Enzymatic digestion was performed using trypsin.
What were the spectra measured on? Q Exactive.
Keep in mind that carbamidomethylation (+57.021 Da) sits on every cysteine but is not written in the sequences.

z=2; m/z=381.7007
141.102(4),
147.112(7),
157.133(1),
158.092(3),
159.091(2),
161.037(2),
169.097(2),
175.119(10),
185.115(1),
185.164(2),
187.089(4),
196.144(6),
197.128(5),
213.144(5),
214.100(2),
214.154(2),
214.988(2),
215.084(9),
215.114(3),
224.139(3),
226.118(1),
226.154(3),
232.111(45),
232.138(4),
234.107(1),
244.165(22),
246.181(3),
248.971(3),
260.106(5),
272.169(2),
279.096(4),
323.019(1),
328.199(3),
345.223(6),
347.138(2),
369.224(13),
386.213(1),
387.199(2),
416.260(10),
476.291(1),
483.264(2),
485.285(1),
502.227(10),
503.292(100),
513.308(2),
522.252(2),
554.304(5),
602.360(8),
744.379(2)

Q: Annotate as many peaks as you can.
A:
* 175.119 = y1+
* 232.138 = y2+
* 345.223 = y3+
* 416.260 = y4+
* 503.292 = y5+
* 602.360 = y6+
* 260.106 = b2+
* 347.138 = b3+
* 158.092 = y1-NH3+
* 215.114 = y2-NH3+
* 328.199 = y3-NH3+
* 485.285 = y5-H2O+
* 232.111 = a2+

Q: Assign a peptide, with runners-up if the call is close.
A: CVSALGR
Reliability: high, 99%